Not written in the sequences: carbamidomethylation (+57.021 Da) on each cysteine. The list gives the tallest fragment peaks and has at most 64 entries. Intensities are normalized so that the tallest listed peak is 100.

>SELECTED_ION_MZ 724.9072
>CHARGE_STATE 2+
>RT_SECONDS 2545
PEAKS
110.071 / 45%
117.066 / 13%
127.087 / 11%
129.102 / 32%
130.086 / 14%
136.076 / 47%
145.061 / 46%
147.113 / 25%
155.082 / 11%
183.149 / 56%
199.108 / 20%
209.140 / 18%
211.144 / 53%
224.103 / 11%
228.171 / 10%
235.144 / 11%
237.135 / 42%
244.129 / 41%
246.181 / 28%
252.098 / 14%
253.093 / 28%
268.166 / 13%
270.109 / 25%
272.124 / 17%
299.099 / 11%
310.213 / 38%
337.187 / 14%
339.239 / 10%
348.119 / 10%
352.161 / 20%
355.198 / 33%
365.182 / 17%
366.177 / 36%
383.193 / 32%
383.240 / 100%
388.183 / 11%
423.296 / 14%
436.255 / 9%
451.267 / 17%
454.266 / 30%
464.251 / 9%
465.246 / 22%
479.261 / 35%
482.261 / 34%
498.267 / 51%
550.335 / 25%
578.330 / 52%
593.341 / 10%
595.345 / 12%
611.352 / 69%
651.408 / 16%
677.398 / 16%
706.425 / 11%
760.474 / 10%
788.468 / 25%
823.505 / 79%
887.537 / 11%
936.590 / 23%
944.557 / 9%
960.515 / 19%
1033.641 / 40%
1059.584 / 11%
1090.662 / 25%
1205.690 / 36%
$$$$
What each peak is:
m/z 147.11: y1
m/z 246.18: y2
m/z 383.24: y3
m/z 498.27: y4
m/z 611.35: y5
m/z 823.51: y7
m/z 936.59: y8
m/z 1033.64: y9
m/z 1090.66: y10
m/z 1205.69: y11
m/z 145.06: b2
m/z 244.13: b3
m/z 129.10: y1-H2O
m/z 130.09: y1-NH3
m/z 228.17: y2-H2O
m/z 593.34: y5-H2O
m/z 706.43: y6-H2O
m/z 117.07: a2
m/z 268.17: int GPL
m/z 270.11: int N(+0.98)GP
m/z 272.12: int GVN(+0.98)
m/z 310.21: int PLV
m/z 352.16: int DHV
m/z 366.18: int LDH
m/z 383.19: int N(+0.98)GPL
m/z 423.30: int PLVI
m/z 465.25: int LDHV
m/z 479.26: int ILDH
m/z 651.41: int PLVILD
m/z 110.07: Imm-H
Ranked matches: {"SGVN(+0.98)GPLVILDHVK": "secure"}
Mods: deamidation on N4 | Formula: C65H109N17O20 | Calculated monoisotopic mass: 1447.8035 Da | Precursor mass error: -2.5 ppm | Intensity explained: 57% | Organism: Homo sapiens | Neutral mass: 1447.800 Da | Order not fixed by the main ion series: S1-G2, V8-I9

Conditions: The material is from Homo sapiens. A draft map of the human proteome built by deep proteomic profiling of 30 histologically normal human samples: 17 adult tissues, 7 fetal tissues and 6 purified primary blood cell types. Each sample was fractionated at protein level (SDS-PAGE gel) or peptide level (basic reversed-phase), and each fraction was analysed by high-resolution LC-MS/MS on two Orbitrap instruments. Sample conditions: clinical group: histologically normal; time: adult; material: monocytes; extract: basic reversed-phase peptide fractionation; method: basic reversed-phase fractionation, LTQ Orbitrap Velos; fraction: 24. Peptides were fragmented with HCD.